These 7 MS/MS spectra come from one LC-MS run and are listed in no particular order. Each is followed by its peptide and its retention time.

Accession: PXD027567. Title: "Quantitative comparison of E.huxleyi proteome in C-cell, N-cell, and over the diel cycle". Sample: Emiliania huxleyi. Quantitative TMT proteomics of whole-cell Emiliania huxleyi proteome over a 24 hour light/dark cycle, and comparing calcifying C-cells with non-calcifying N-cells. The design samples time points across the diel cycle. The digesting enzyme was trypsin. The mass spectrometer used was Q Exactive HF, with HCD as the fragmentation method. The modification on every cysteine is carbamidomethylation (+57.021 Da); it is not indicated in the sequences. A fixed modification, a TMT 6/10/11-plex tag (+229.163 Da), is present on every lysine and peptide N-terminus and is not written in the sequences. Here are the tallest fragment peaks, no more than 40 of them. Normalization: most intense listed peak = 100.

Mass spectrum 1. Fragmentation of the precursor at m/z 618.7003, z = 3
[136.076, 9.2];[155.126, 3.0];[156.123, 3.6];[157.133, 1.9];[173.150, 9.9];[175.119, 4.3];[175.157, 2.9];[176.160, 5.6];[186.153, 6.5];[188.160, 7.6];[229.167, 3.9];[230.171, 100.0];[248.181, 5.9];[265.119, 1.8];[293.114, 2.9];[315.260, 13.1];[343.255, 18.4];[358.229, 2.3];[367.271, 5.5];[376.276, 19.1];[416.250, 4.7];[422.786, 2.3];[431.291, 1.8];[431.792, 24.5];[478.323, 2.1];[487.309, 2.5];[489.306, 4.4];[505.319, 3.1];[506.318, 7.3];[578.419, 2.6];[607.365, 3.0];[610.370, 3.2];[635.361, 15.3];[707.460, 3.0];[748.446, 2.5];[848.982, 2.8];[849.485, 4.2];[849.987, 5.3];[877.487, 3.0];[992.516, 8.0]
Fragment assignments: 376.28 is y1 +K; 367.27 is y2++ +K; 431.79 is y3++ +E; 489.31 is y4++ +D; 610.37 is y6++ +IE; 343.26 is b1 +L; 506.32 is b2 +Y; 635.36 is b3 +E; 748.45 is b4 +I; 877.49 is b5 +E; 992.52 is b6 +D; 422.79 is y3-H2O++; 315.26 is a1; 478.32 is a2; 607.37 is a3; 265.12 is int(YE-CO); 293.11 is int(YE); 487.31 is int(EK); 136.08 is imm. Y; 230.17 is whole tag
Leading candidate: LYEIEDEKK
How sure: high
Recorded at 114.3 min

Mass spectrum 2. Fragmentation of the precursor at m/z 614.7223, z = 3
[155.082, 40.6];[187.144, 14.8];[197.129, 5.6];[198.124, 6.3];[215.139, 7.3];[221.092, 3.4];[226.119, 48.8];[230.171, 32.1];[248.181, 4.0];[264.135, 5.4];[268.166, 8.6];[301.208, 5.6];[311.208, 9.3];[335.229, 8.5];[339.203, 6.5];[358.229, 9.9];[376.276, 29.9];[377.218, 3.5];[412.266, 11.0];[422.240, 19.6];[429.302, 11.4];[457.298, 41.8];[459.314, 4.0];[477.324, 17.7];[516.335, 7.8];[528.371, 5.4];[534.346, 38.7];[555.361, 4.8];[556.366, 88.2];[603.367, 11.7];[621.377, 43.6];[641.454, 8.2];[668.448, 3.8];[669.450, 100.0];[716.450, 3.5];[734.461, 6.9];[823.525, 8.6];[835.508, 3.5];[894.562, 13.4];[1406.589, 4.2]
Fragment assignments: 376.28 is y1 +K; 477.32 is y2 +T; 534.35 is y3 +G; 621.38 is y4 +S; 734.46 is y5 +L; 835.51 is y6 +T; 301.21 is b1 +A; 358.23 is b2 +G; 457.30 is b3 +V; 556.37 is b4 +V; 669.45 is b5 +L; 823.53 is b7 +PG; 894.56 is b8 +A; 459.31 is y2-H2O; 516.34 is y3-H2O; 603.37 is y4-H2O; 716.45 is y5-H2O; 429.30 is a3; 528.37 is a4; 641.45 is a5; 155.08 is int(PG); 187.14 is int(LT-CO); 197.13 is int(LT-H2O); 215.14 is int(LT); 226.12 is int(PGA); 268.17 is int(LPG); 339.20 is int(LPGA); 230.17 is whole tag
Leading candidate: AGVVLPGALTLSGTK
How sure: high
Recorded at 186.1 min

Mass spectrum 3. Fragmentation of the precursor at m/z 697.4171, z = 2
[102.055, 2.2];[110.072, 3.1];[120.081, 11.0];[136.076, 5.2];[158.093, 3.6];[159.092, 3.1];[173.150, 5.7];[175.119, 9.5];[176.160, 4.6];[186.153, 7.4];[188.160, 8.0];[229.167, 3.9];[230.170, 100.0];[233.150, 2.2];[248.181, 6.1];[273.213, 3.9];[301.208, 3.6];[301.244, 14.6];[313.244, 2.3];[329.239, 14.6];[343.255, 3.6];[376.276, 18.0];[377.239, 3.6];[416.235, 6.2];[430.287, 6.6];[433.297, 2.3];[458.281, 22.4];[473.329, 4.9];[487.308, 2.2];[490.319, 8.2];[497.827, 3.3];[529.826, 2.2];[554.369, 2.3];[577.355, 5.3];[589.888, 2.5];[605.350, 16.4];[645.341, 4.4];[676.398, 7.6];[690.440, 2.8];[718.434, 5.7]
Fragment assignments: 376.28 is y1 +K; 490.32 is y2 +N; 676.40 is y3 +W; 329.24 is b1 +V; 458.28 is b2 +E; 605.35 is b3 +F; 718.43 is b4 +I; 301.24 is a1; 430.29 is a2; 577.36 is a3; 690.44 is a4; 102.06 is imm. E; 120.08 is imm. F; 159.09 is imm. W; 230.17 is whole tag
Leading candidate: VEFIWNK
How sure: high
Recorded at 178.8 min

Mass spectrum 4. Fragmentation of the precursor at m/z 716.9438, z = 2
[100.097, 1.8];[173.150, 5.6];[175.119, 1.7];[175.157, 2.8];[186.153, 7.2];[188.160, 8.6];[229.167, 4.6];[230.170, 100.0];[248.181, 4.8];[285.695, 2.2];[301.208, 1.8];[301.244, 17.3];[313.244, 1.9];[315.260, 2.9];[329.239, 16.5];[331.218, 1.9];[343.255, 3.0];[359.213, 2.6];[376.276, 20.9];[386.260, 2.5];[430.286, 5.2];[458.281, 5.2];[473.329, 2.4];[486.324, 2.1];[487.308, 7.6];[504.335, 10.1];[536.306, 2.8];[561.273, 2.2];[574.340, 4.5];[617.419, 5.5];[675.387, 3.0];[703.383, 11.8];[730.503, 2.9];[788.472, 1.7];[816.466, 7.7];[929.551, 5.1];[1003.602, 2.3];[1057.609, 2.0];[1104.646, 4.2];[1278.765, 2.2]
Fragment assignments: 376.28 is y1 +K; 504.34 is y2 +Q; 617.42 is y3 +I; 730.50 is y4 +L; 1003.60 is y7 +GSE; 1104.65 is y8 +T; 329.24 is b1 +V; 430.29 is b2 +T; 487.31 is b3 +G; 574.34 is b4 +S; 703.38 is b5 +E; 816.47 is b6 +L; 929.55 is b7 +I; 1057.61 is b8 +Q; 486.32 is y2-H2O; 301.24 is a1; 675.39 is a5; 788.47 is a6; 230.17 is whole tag
Leading candidate: VTGSELIQK
How sure: high
Recorded at 108.6 min

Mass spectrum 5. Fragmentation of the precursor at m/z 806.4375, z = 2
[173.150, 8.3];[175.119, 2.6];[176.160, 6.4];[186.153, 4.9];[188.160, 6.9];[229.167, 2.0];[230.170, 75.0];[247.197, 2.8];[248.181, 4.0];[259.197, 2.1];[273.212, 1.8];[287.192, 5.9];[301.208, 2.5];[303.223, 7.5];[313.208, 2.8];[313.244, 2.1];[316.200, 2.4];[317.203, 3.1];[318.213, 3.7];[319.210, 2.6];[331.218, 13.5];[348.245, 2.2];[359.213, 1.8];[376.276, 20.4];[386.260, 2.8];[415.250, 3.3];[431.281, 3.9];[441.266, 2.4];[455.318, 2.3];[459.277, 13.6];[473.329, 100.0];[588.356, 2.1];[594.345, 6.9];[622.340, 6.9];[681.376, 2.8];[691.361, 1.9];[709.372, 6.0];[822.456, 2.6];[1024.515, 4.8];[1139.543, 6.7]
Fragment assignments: 376.28 is y1 +K; 473.33 is y2 +P; 588.36 is y3 +D; 331.22 is b1 +T; 459.28 is b2 +Q; 622.34 is b3 +Y; 709.37 is b4 +S; 822.46 is b5 +L; 1024.52 is b7 +SD; 1139.54 is b8 +D; 455.32 is y2-H2O; 441.27 is b2-H2O; 691.36 is b4-H2O; 303.22 is a1; 431.28 is a2; 594.35 is a3; 681.38 is a4; 230.17 is whole tag
Leading candidate: TQYSLSDDPK
How sure: high
Recorded at 77.8 min

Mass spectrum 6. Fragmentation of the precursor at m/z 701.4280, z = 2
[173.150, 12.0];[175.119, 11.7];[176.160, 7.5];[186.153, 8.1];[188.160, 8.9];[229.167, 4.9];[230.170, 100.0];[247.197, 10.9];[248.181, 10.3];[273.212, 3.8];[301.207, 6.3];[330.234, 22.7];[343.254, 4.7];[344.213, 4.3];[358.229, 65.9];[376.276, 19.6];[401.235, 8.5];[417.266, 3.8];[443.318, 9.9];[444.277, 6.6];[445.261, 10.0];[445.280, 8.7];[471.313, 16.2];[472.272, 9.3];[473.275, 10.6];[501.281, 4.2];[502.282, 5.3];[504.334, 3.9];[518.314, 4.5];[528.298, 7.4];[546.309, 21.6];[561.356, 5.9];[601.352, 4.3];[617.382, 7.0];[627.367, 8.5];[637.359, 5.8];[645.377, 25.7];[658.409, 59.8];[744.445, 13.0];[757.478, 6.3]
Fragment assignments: 376.28 is y1 +K; 504.33 is y2 +Q; 561.36 is y3 +G; 658.41 is y4 +P; 757.48 is y5 +V; 358.23 is b1 +Q; 445.26 is b2 +S; 546.31 is b3 +T; 645.38 is b4 +V; 744.45 is b5 +V; 528.30 is b3-H2O; 627.37 is b4-H2O; 330.23 is a1; 417.27 is a2; 518.31 is a3; 617.38 is a4; 230.17 is whole tag
Leading candidate: QSTVVPGQK
How sure: high
Recorded at 42.5 min

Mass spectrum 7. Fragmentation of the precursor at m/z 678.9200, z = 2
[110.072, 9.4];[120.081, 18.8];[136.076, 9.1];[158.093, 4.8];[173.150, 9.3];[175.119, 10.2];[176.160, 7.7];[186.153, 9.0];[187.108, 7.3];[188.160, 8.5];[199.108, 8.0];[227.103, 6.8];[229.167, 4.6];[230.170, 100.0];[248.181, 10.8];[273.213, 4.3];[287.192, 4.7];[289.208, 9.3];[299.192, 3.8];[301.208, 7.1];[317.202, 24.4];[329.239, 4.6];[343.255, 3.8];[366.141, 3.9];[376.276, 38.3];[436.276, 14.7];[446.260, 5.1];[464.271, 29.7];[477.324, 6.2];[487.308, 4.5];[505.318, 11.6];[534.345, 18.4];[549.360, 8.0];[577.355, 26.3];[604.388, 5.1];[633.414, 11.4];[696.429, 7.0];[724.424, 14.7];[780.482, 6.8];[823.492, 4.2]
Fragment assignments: 376.28 is y1 +K; 477.32 is y2 +T; 534.35 is y3 +G; 633.41 is y4 +V; 780.48 is y5 +F; 317.20 is b1 +S; 464.27 is b2 +F; 577.36 is b3 +L; 724.42 is b4 +F; 823.49 is b5 +V; 446.26 is b2-H2O; 289.21 is a1; 436.28 is a2; 549.36 is a3; 696.43 is a4; 120.08 is imm. F; 230.17 is whole tag
Leading candidate: SFLFVGTK
How sure: high
Recorded at 169.4 min